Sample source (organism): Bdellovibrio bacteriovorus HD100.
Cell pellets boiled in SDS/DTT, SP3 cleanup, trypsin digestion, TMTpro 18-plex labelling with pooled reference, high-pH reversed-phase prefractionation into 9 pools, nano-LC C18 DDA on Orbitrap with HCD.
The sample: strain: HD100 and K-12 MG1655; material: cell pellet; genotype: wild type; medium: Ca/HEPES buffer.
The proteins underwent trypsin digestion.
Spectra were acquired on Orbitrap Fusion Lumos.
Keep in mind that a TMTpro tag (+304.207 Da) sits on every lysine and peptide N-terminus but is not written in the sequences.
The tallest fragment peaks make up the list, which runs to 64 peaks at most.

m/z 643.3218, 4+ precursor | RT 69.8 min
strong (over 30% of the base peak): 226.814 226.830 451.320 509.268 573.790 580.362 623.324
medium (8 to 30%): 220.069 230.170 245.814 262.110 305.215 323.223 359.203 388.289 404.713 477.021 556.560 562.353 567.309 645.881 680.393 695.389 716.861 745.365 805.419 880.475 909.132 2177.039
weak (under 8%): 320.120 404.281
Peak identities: y1 +K at 451.320, y2 +E at 580.362, y3 +D at 695.389, b2 +FD at 567.309, b3 +I at 680.393, b5 +AE at 880.475, b6²⁺ +H at 509.268, b7²⁺ +E at 573.790, b8²⁺ +V at 623.324, y2-H2O at 562.353, intact tag at 305.215
Top candidate: FDIAEHEVWENNSDEK
Confidence: 99%
Modified residues: only the fixed ones; Molecular formula: C101[13C]14H170N24[15N]4O38; Precursor mass error: -0.0 ppm; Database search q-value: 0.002; Protein: Uncharacterized protein (Bd2423, Q6MKH0); Location: 163-178; Observed mass: 2569.258 Da